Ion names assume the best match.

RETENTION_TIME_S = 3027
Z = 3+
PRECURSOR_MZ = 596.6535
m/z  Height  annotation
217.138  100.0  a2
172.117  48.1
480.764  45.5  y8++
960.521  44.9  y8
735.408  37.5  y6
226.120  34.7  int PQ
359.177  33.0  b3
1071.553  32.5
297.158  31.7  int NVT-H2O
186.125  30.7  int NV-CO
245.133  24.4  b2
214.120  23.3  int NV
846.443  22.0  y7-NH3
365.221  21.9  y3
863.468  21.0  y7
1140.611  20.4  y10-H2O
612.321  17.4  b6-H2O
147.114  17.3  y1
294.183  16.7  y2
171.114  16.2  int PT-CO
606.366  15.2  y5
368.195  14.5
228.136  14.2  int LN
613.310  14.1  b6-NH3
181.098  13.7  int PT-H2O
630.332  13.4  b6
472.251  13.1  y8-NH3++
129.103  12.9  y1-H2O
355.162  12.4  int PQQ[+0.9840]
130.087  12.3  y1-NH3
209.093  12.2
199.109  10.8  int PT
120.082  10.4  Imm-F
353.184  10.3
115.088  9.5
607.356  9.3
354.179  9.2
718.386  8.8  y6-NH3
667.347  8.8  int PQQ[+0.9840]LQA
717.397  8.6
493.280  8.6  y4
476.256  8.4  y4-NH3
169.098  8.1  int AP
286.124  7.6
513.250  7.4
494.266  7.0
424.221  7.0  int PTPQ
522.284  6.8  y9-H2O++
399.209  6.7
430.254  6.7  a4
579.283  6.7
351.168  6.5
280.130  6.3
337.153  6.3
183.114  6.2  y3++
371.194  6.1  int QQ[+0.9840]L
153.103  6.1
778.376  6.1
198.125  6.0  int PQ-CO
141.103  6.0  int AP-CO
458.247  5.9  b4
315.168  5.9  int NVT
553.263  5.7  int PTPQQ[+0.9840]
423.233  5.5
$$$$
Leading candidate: MLNVTAPTPQQ[+0.9840]LQAFK (prob. 70%); or MLNVTAPTPQQLQ[+0.9840]AFK (prob. 25%)
The peaks do not settle the modification site.
Precursor neutral mass: 1786.939 Da

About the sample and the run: The analysed material came from Homo sapiens. The proteins had been digested by trypsin. For these spectra the fragmentation method was HCD.